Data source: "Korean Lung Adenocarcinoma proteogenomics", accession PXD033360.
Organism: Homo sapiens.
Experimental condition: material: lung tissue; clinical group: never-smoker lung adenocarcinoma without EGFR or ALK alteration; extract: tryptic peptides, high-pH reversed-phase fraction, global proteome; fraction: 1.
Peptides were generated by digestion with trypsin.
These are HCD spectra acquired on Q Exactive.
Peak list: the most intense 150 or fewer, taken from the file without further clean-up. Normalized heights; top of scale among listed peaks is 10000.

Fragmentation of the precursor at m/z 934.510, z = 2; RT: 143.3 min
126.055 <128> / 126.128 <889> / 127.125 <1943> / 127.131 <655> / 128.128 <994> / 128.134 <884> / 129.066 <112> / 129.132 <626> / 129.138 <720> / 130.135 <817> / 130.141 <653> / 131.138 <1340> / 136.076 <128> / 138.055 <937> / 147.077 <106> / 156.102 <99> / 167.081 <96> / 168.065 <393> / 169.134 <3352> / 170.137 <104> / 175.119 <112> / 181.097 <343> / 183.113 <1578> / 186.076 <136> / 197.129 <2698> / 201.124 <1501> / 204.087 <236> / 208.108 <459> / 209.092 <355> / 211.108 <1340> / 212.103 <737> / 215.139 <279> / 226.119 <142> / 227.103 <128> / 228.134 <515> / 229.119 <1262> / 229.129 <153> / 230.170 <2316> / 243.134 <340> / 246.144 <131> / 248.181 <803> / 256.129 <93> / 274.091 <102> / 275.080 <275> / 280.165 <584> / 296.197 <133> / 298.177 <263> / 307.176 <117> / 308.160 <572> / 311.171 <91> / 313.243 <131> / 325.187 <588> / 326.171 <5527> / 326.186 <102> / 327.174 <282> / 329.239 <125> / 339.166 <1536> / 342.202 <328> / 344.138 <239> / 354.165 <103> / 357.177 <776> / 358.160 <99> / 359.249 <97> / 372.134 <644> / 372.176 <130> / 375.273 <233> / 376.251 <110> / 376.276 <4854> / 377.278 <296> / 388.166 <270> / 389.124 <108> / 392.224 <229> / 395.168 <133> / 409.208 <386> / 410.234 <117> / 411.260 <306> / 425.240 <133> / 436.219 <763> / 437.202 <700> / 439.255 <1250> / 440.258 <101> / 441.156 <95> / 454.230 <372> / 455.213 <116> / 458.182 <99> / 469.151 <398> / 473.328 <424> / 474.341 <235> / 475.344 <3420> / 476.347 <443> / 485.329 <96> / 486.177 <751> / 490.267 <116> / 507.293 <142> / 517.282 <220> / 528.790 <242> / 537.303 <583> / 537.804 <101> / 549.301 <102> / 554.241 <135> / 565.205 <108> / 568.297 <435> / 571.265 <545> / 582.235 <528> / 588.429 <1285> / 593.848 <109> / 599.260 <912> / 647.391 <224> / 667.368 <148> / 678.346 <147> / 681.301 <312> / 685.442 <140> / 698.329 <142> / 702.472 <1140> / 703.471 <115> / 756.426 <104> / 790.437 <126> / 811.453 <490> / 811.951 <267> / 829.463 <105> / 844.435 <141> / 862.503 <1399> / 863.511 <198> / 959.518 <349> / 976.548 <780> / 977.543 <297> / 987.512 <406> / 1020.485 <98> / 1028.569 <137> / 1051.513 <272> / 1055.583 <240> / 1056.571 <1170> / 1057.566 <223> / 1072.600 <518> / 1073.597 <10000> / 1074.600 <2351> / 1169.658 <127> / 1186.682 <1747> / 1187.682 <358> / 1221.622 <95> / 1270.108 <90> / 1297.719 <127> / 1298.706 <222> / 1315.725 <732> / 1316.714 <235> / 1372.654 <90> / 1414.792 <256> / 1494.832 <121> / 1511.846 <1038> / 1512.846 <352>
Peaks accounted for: 376.276: y1 +K[TMT6plex]; 475.344: y2 +V; 588.429: y3 +L; 702.472: y4 +N; 862.503: y5 +C[Carbamidomethyl]; 976.548: y6 +N; 1073.597: y7 +P; 537.303: y7++; 1186.682: y8 +L; 593.848: y8++; 1315.725: y9 +E; 1414.792: y10 +V; 1511.846: y11 +P; 756.426: y11++; 229.119: b2 +EV; 357.177: b3 +Q; 454.230: b4 +P; 359.249: y1-NH3; 685.442: y4-NH3; 959.518: y6-NH3; 1056.571: y7-NH3; 528.790: y7-NH3++; 1169.658: y8-NH3; 1297.719: y9-H2O; 1298.706: y9-NH3; 1494.832: y11-NH3; 811.453: y12-H2O++; 211.108: b2-H2O; 339.166: b3-H2O; 436.219: b4-H2O; 437.202: b4-NH3; 201.124: a2; 169.134: internal-PV-CO; 197.129: internal-PV; 212.103: internal-PN; 215.139: internal-EL-CO; 226.119: internal-QP; 228.134: internal-VQ; 243.134: internal-EL; 275.080: internal-NC[Carbamidomethyl]; 308.160: internal-PVE-H2O; 325.187: internal-VQP; 326.171: internal-PVE; 342.202: internal-VEL; 372.134: internal-PNC[Carbamidomethyl]; 388.166: internal-C[Carbamidomethyl]NL; 389.124: internal-NC[Carbamidomethyl]N; 439.255: internal-PVEL; 486.177: internal-PNC[Carbamidomethyl]N; 599.260: internal-PNC[Carbamidomethyl]NL; 698.329: internal-PNC[Carbamidomethyl]NLV; 230.170: cleaved tag; 126.128: reporter; 127.125: reporter; 127.131: reporter; 128.128: reporter; 128.134: reporter; 129.132: reporter; 129.138: reporter; 130.135: reporter; 130.141: reporter; 131.138: reporter; 170.137: internal-PV-CO M+1; 327.174: internal-PVE M+1; 377.278: y1 M+1; 440.258: internal-PVEL M+1; 476.347: y2 M+1; 537.804: y7++ M+1; 703.471: y4 M+1; 811.951: y12-H2O++ M+1; 863.511: y5 M+1; 977.543: y6 M+1; 1057.566: y7-NH3 M+1; 1074.600: y7 M+1; 1187.682: y8 M+1; 1512.846: y11 M+1
Putative peptide: EVQPVELPNC[Carbamidomethyl]NLVK[TMT6plex], 0.99
Matched intensity: 81%; Species: Homo sapiens; Neutral mass: 1867.005 Da